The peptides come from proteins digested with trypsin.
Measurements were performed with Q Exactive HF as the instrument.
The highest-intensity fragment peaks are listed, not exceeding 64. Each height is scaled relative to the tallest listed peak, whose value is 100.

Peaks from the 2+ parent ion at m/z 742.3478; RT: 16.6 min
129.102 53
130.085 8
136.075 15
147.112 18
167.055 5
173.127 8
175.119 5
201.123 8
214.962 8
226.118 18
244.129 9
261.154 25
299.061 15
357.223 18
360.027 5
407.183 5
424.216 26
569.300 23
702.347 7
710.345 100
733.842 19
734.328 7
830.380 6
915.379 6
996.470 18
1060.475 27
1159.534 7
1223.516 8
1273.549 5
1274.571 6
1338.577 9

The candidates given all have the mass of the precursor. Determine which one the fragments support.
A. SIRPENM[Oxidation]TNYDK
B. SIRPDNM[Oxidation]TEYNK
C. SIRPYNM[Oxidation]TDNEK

It is B, SIRPDNM[Oxidation]TEYNK. How many b and y ions match? 3 for A, 10 for B and 3 for C.

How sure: near certain
Peak identities:
y1-H2O	129.102
y1-NH3	130.085
imm. Y	136.075
y1	147.112
a2	173.127
b2	201.123
y2-NH3	244.129
y2	261.154
b3	357.223
b7-NH3^2+	407.183
y3	424.216
b5	569.300
precursor-CH4SO^2+	710.345
b7	830.380
y7	915.379
b9-CH4SO	996.470
b9	1060.475
b10-CH4SO	1159.534
b10	1223.516